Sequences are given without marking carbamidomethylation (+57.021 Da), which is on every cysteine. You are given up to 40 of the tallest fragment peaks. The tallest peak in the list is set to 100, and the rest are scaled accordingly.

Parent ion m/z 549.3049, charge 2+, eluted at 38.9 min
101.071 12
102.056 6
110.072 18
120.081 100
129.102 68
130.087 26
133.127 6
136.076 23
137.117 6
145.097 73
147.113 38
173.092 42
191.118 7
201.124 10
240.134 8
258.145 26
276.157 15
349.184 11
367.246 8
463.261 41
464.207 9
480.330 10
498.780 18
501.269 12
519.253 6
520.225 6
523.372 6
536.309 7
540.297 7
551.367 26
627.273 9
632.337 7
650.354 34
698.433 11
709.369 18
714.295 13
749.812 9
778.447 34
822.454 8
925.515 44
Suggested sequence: TAFKNFIEK
Certainty: high
Theoretical neutral mass: 1096.5917 Da
Error: +3.2 ppm
Cleavages seen: 8 of 8
Protein's organism: Homo sapiens
Neutral mass: 1096.595 Da
Order taken from the database: none
Ions assigned: y(1)+ at 147.113; y(2)+ at 276.157; y(4)+ at 536.309; y(5)+ at 650.354; y(6)+ at 778.447; y(7)+ at 925.515; y(7)++ at 463.261; y(8)++ at 498.780; b(2)+ at 173.092; b(6)+ at 709.369; b(7)+ at 822.454; y(1)-H2O+ at 129.102; y(1)-NH3+ at 130.087; y(2)-H2O+ at 258.145; y(5)-H2O+ at 632.337; a(2)+ at 145.097; precursor-H2O++ at 540.297; imm(E) at 102.056; imm(F) at 120.081

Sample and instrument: Source species: Homo sapiens. Experimental condition: extract: whole proteome; method: triplex SILAC (light/medium/heavy), basic reversed-phase fractionation, Q Exactive; silac mix: light DMSO, medium lenalidomide 1 uM, heavy lenalidomide 10 uM; fraction: 08. Digest: trypsin. Spectra were acquired by HCD fragmentation.